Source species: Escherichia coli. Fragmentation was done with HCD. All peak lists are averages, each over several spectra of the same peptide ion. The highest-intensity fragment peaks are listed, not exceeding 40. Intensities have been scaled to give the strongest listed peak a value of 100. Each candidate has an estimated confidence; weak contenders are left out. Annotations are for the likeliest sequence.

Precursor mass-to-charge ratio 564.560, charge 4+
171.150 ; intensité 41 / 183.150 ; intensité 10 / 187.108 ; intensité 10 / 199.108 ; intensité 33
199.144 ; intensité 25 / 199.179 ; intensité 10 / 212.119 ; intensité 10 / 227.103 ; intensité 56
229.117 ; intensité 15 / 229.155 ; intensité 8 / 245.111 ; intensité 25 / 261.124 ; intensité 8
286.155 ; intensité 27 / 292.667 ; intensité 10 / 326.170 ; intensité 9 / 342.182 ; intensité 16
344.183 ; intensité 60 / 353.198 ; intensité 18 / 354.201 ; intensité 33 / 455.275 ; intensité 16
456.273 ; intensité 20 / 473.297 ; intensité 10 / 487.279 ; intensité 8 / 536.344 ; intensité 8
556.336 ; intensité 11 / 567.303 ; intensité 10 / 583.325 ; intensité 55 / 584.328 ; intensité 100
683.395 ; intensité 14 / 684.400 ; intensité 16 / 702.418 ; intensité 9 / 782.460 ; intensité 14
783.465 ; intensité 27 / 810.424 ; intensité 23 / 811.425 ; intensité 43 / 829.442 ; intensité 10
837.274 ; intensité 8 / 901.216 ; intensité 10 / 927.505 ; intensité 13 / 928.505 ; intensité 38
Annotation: 702.418 [y12^2] | 227.103 [b3^2]
Rank 1: WHEANLTPYLLTLLRGETK (tentative)